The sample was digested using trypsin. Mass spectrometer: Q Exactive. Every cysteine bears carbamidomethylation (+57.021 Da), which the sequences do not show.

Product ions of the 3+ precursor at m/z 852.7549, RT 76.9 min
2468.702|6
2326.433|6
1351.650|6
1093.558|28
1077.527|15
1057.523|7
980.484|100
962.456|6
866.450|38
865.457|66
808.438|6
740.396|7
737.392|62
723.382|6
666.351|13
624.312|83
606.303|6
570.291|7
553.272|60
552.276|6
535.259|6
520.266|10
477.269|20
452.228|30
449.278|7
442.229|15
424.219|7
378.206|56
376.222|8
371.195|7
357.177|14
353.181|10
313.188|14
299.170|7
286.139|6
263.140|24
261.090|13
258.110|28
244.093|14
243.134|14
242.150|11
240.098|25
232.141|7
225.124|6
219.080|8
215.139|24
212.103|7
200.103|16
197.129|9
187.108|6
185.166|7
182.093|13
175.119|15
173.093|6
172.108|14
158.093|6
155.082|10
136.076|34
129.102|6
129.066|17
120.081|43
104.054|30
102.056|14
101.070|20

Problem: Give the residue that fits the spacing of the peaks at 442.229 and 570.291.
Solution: The residue matching the gap of 128.062 is glutamine (Q), residue mass 128.059.

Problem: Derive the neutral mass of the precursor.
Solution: 2555.243 Da [(m/z − 1.00728) × 3].

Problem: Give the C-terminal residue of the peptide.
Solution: Residue: arginine (R).

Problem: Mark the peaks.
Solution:
* 175.119 = y1
* 232.141 = y2
* 452.228 = y4
* 553.272 = y5
* 624.312 = y6
* 737.392 = y7
* 808.438 = y8
* 865.457 = y9
* 980.484 = y10
* 1093.558 = y11
* 200.103 = b2
* 313.188 = b3
* 442.229 = b4
* 570.291 = b5
* 740.396 = b7
* 158.093 = y1-NH3
* 535.259 = y5-H2O
* 606.303 = y6-H2O
* 182.093 = b2-H2O
* 424.219 = b4-H2O
* 552.276 = b5-H2O
* 666.351 = b6-NH3
* 1057.523 = b10-H2O
* 101.070 = a1
* 172.108 = a2
* 129.066 = internal GA
* 155.082 = internal AT-H2O
* 173.093 = internal AT
* 215.139 = internal LE-CO
* 219.080 = internal SM
* 225.124 = internal LE-H2O
* 240.098 = internal EQ-H2O
* 242.150 = internal QL
* 243.134 = internal LE
* 244.093 = internal DGA
* 258.110 = internal EQ
* 261.090 = internal ME
* 286.139 = internal LDG
* 299.170 = internal QLG
* 353.181 = internal LEQ-H2O
* 357.177 = internal QLD
* 371.195 = internal LEQ
* 102.056 = E immonium
* 104.054 = M immonium
* 120.081 = F immonium
* 136.076 = Y immonium

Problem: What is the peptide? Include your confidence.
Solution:
  QALEQLGFTSMEQLDGAIATGYGR - 0.99